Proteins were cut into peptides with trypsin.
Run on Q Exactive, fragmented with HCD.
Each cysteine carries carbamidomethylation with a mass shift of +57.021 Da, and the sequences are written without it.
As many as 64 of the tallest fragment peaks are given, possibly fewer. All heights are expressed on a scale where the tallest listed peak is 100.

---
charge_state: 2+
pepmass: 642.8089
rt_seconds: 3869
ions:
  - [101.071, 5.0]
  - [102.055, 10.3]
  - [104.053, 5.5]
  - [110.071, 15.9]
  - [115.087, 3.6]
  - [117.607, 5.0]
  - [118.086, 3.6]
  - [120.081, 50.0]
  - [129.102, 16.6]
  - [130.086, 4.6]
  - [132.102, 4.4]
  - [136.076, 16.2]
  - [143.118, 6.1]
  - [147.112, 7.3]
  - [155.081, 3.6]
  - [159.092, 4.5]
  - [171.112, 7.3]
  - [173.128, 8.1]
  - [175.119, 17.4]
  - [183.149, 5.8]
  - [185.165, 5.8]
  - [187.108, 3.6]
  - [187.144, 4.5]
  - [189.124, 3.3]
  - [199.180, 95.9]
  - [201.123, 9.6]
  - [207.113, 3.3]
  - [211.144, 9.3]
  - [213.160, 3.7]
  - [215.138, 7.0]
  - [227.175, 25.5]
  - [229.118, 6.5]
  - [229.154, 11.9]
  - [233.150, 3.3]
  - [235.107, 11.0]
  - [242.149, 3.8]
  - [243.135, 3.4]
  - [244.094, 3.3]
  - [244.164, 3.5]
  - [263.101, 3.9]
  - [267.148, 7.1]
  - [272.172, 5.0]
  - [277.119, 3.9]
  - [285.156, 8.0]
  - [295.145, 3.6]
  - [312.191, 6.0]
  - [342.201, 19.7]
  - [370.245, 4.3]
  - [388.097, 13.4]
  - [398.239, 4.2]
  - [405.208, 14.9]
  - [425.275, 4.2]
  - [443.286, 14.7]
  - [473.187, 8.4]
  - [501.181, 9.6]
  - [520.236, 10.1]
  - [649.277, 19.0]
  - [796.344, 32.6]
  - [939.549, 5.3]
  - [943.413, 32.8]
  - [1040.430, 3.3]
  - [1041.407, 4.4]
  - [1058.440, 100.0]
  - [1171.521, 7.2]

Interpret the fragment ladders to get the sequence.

Since the precursor at m/z 642.8089 has charge 2+, its neutral mass is 1283.603 Da.

The y series is read from the C-terminus and starts from water plus a proton (19.018):
y1 175.119: +156.101 = R
y3 405.208: +230.089 = perhaps E + T, or M + V (order unknown)
y4 520.236: +115.028 = D
y5 649.277: +129.041 = E
y6 796.344: +147.067 = F
y7 943.413: +147.069 = F
y8 1058.440: +115.027 = D
y9 1171.521: +113.081 = L/I
Mass difference, last y ion to MH+: 113.09 = L/I

Stepping through the b ions from the N-terminus, beginning from a proton (1.007):
b2 227.175: +226.168 = possibly L/I + L/I
b3 342.201: +115.026 = D

From these steps alone: LLDFFED[gap 230.089]R. L stands for leucine or isoleucine, which have the same mass.

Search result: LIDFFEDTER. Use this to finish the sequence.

TE weighs 230.090, for the gap of 230.089.
Total: 1283.603 Da calculated, 1283.603 Da from the precursor.

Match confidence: firm, 99%
Assignments: [(102.055, "imm(E)"), (120.081, "imm(F)"), (175.119, "y1"), (199.180, "a2"), (201.123, "internal ID-CO"), (227.175, "b2"), (229.118, "internal ID"), (235.107, "internal DF-CO"), (263.101, "internal DF"), (267.148, "internal FF-CO"), (277.119, "internal FE"), (295.145, "internal FF"), (342.201, "b3"), (405.208, "y3"), (520.236, "y4"), (649.277, "y5"), (796.344, "y6"), (943.413, "y7"), (1040.430, "y8-H2O"), (1041.407, "y8-NH3"), (1058.440, "y8"), (1171.521, "y9")]